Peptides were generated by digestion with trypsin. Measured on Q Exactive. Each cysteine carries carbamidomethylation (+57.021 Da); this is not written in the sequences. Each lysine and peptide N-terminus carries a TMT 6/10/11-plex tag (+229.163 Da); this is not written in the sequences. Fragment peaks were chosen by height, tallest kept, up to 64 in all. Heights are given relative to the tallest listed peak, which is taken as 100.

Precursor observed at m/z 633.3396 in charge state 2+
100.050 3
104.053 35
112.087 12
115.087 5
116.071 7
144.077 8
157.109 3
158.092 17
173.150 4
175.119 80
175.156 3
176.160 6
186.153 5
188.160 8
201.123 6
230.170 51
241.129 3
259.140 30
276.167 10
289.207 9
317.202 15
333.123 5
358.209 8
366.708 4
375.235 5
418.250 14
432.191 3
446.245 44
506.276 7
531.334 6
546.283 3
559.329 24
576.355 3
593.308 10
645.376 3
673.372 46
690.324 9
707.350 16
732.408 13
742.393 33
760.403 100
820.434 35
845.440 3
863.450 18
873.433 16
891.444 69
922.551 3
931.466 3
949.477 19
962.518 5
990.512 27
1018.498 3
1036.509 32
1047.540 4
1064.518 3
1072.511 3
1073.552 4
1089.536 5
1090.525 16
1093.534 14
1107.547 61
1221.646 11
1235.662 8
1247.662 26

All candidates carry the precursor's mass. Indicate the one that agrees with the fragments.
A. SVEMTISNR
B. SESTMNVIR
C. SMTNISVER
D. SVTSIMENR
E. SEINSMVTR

Final answer: E, SEINSMVTR. b and y ions matched in the spectrum: 3 for A, 5 for B, 5 for C, 3 for D and 15 for E.

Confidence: high
Matched peaks:
104.05,imm. M
112.09,imm. R-NH3
157.11,y1-H2O
158.09,y1-NH3
175.12,y1
201.12,internal-VT
230.17,cleaved tag
259.14,y2-NH3
276.17,y2
289.21,a1
317.20,b1
333.12,internal-NSM
358.21,y3-NH3
375.24,y3
418.25,a2
432.19,internal-NSMV
446.25,b2
506.28,y4
531.33,a3
559.33,b3
593.31,y5
645.38,a4
673.37,b4
690.32,y6-NH3
707.35,y6
732.41,a5
742.39,b5-H2O
760.40,b5
820.43,y7
863.45,a6
873.43,b6-H2O
891.44,b6
931.47,y8-H2O
949.48,y8
962.52,a7
990.51,b7
1073.55,b8-H2O